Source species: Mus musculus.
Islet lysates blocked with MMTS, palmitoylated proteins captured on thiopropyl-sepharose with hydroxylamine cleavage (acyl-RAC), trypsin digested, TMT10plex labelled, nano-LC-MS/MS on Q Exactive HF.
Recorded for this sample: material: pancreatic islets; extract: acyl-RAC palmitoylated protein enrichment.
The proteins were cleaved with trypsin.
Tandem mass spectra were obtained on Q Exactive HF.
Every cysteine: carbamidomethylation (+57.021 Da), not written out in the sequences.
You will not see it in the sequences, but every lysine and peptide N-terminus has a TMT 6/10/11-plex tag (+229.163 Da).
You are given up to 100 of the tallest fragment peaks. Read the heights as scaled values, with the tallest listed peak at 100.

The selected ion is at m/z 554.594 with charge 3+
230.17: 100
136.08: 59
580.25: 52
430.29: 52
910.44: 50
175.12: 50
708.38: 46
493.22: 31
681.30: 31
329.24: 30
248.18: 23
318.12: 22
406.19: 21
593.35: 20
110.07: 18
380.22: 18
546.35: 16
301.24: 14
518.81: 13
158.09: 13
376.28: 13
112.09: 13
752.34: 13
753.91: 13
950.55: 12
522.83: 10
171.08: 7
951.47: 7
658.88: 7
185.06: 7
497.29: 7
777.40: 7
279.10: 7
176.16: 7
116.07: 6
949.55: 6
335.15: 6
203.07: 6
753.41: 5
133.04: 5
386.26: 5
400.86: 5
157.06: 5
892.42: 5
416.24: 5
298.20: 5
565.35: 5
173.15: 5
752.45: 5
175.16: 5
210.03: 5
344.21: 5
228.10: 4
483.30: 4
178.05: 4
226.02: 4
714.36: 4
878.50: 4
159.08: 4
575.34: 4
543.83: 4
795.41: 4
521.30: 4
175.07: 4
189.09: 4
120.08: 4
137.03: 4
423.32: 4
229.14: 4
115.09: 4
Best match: VTYDSDATSSACR
How sure: 0.99
PTMs: only the fixed ones | Chemical formula: C64[13C]4H109N18[15N]O27S | Matched intensity: 71% | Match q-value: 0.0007 | Species: Mus musculus | Observed mass: 1660.760 Da
Ions assigned: y1 +R = 175.12, y2 +C = 335.15, y3 +A = 406.19, y4 +S = 493.22, y5 +S = 580.25, y6 +T = 681.30, y7 +A = 752.34, b1 +V = 329.24, b2 +T = 430.29, b3 +Y = 593.35, b4 +D = 708.38, b5 +S = 795.41, b6 +D = 910.44, y1-NH3 = 158.09, y2-NH3 = 318.12, b3-H2O = 575.34, b5-H2O = 777.40, a1 = 301.24, a3 = 565.35, internal-SS-H2O = 157.06, internal-SA = 159.08, internal-TS-H2O = 171.08, internal-SS = 175.07, internal-DS-H2O = 185.06, internal-TS = 189.09, internal-DS = 203.07, internal-YD = 279.10, immonium R-NH3 = 112.09, immonium C(cam) = 133.04, immonium Y = 136.08, tag ion = 230.17